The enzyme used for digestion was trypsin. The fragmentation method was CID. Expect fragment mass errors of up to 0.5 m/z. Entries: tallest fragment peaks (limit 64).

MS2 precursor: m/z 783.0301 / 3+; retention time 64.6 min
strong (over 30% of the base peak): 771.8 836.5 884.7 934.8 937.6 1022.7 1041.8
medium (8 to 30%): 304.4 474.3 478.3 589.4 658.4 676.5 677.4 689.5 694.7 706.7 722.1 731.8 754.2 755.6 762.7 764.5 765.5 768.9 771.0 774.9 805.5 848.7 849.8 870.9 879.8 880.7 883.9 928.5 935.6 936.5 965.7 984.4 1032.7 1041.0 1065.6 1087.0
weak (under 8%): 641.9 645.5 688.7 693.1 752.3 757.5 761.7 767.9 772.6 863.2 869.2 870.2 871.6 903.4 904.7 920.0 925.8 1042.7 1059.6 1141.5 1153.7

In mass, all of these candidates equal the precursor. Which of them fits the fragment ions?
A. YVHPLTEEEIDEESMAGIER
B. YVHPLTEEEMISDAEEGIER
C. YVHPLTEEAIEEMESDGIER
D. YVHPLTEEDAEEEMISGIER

C, namely YVHPLTEEAIEEMESDGIER. Matched b and y ion counts: 13 for A, 12 for B, 23 for C and 14 for D.

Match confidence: confident, 99%
Peaks accounted for: 304.4 y2, 474.3 y4, 589.4 y5, 641.9 b11++, 645.5 y11-H2O++, 658.4 y6-H2O, 676.5 y6, 677.4 y6 13C, 706.7 b12++, 771.8 b13++, 805.5 y7, 836.5 b14++, 936.5 y8, 937.6 b16++, 1022.7 b18++, 1065.6 y9, 1087.0 b19++, 1153.7 b10